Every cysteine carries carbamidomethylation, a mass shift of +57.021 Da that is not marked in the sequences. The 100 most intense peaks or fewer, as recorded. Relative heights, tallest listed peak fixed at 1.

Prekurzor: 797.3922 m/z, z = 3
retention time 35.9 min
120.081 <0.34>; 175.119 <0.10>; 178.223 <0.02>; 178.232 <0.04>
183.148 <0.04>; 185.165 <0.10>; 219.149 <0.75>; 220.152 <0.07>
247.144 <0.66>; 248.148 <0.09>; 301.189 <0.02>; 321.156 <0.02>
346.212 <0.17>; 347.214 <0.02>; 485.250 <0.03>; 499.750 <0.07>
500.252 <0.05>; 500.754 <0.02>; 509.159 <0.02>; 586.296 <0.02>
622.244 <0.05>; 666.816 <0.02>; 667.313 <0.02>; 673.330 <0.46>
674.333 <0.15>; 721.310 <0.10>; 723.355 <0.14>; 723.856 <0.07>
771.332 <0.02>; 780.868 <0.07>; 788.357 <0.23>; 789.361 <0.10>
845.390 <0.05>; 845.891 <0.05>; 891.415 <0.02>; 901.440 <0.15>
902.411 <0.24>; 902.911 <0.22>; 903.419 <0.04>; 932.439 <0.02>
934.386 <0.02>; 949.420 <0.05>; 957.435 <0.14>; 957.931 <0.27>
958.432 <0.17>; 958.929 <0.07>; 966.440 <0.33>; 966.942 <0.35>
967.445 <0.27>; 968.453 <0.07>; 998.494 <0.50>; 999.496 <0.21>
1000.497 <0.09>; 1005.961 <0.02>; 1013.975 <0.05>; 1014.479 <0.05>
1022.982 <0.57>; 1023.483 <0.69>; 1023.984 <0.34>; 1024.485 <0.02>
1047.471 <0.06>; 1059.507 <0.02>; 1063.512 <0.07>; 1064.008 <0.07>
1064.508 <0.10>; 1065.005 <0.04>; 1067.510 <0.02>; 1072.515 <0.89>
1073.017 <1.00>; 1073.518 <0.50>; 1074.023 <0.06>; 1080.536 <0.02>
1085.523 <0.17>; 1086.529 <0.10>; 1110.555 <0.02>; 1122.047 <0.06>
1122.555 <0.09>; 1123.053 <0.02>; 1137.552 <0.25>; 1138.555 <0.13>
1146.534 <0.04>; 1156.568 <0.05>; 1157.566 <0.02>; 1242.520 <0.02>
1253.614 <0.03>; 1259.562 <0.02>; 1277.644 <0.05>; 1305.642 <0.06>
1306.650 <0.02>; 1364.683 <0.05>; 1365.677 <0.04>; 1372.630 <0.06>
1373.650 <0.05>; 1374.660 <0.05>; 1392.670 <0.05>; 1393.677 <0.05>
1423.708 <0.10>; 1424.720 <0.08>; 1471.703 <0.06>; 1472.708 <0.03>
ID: FVVIQNEDLGPASPLDSTFYR with a sodium ion in place of a proton (+21.982 Da) (unlocalised)
Conf.: 90%
Marked peaks: 120.081 [immonium F], 175.119 [y1], 219.149 [a2], 220.152 [a2 isotope], 247.144 [b2], 248.148 [b2 isotope], 321.156 [y2-NH3], 346.212 [b3], 347.214 [b3 isotope], 485.250 [y3], 499.750 [y8²⁺], 500.252 [y8²⁺ isotope], 500.754 [y8²⁺ 2nd isotope], 509.159 [int(QNED(+21.98))], 586.296 [y4], 673.330 [y5], 674.333 [y5 isotope], 771.332 [y6-NH3], 780.868 [y14²⁺], 788.357 [y6], 789.361 [y6 isotope], 845.390 [y15²⁺], 845.891 [y15²⁺ isotope], 901.440 [y7], 902.411 [y16²⁺], 902.911 [y16²⁺ isotope], 903.419 [y16²⁺ 2nd isotope], 957.435 [y17-H2O²⁺], 957.931 [y17-NH3²⁺], 958.432 [y17-NH3²⁺ isotope], 958.929 [y17-NH3²⁺ 2nd isotope], 966.440 [y17²⁺], 966.942 [y17²⁺ isotope], 967.445 [y17²⁺ 2nd isotope], 998.494 [y8], 999.496 [y8 isotope], 1000.497 [y8 2nd isotope], 1013.975 [y18-H2O²⁺], 1014.479 [y18-H2O²⁺ isotope], 1022.982 [y18²⁺], 1023.483 [y18²⁺ isotope], 1023.984 [y18²⁺ 2nd isotope], 1024.485 [y18²⁺ 3rd isotope], 1063.512 [b9-NH3], 1067.510 [y9-H2O], 1072.515 [y19²⁺], 1073.017 [y19²⁺ isotope], 1073.518 [y19²⁺ 2nd isotope], 1074.023 [y19²⁺ 3rd isotope], 1080.536 [b9], 1085.523 [y9], 1086.529 [y9 isotope], 1122.047 [y20²⁺], 1122.555 [y20²⁺ isotope], 1123.053 [y20²⁺ 2nd isotope], 1137.552 [b10], 1138.555 [b10 isotope], 1156.568 [y10], 1157.566 [y10 isotope], 1253.614 [y11], 1277.644 [a12], 1305.642 [b12], 1306.650 [b12 isotope], 1364.683 [a13], 1365.677 [a13 isotope], 1374.660 [b13-H2O], 1392.670 [b13], 1393.677 [b13 isotope], 1423.708 [y13], 1424.720 [y13 isotope]

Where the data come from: The sample material stems from Homo sapiens. Conditions of this sample: material: ErbB2 immunoprecipitate, gel band. Proteins were subjected to digestion with trypsin. Spectra from Orbitrap Fusion, fragmentation method HCD.